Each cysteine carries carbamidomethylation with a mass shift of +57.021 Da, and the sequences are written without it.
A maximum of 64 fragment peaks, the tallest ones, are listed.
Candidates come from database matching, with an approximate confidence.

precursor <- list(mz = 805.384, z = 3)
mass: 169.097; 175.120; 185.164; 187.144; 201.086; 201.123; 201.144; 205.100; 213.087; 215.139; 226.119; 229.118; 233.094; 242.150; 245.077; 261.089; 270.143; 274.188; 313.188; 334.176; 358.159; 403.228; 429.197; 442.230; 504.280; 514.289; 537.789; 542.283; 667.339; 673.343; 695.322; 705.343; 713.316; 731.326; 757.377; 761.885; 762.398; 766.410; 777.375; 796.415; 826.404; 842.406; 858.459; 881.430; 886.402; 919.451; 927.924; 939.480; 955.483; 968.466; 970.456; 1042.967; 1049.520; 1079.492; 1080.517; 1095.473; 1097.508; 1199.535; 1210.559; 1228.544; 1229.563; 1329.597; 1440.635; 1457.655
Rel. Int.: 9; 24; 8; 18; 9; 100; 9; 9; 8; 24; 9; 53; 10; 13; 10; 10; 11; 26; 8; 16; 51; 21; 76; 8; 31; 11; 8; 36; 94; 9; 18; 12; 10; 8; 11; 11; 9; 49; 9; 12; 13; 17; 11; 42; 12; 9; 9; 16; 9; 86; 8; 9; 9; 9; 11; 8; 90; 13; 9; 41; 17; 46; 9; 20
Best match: DIEALQSSLQTMESDVYTEVR (99%)
Modifications: none
Calculated monoisotopic mass: 2413.1319 Da
Order taken from the database: D1-I2, Q6-S7, S8-L9
Ion assignments:
175.12  y1
201.09  internal EA
201.12  a2
205.10  internal TM-CO
229.12  b2
233.09  internal TM
242.15  internal LQ
261.09  internal ME
274.19  y2
313.19  internal ALQ
334.18  y5++
358.16  b3
403.23  y3
429.20  b4
442.23  internal EALQ
504.28  y4
514.29  a5
542.28  b5
667.34  y5
757.38  b7
766.41  y6
826.40  b8-H2O
881.43  y7
927.92  y16-H2O++
939.48  b9-H2O
968.47  y8
1079.49  y9-H2O
1097.51  y9
1210.56  y10-H2O
1228.54  y10
1329.60  y11
1440.64  y12-NH3
1457.66  y12

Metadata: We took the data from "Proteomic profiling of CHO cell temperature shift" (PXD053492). Organism(s): Cricetulus griseus. The peptides come from proteins digested with trypsin. Recorded with HCD fragmentation (instrument: Orbitrap Eclipse).